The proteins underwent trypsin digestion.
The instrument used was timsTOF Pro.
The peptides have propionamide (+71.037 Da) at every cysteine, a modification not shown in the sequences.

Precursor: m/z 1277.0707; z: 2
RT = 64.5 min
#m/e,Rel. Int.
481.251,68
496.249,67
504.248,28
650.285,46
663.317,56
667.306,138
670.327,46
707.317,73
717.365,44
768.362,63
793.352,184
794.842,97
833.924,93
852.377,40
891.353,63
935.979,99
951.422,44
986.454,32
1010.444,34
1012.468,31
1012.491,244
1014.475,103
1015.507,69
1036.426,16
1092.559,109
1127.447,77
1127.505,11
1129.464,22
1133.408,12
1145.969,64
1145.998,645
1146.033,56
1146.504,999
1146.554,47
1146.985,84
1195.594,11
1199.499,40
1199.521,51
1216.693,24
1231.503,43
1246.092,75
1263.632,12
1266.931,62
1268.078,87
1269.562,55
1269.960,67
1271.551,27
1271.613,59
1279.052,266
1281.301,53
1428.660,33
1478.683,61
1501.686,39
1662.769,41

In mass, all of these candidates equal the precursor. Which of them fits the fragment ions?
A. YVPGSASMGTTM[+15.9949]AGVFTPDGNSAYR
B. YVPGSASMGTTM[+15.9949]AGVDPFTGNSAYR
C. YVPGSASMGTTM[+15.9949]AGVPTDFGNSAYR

B - YVPGSASMGTTM[+15.9949]AGVDPFTGNSAYR. The b and y ion matches total 10 for A, 12 for B and 10 for C.

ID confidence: 0.99
Interpreted peaks: y4 496.249 | y6 667.306 | y7 768.362 | y9 1012.491 | y10 1127.505 | y14 1501.686 | y16 2+ 852.377 | y23 2+ 1145.998 | b5 504.248 | b8 793.352 | b10 951.422 | b12 1199.499 | y6-NH3 650.285 | p-H2O 2+ 1268.078 | y23 2+ isotope 1146.504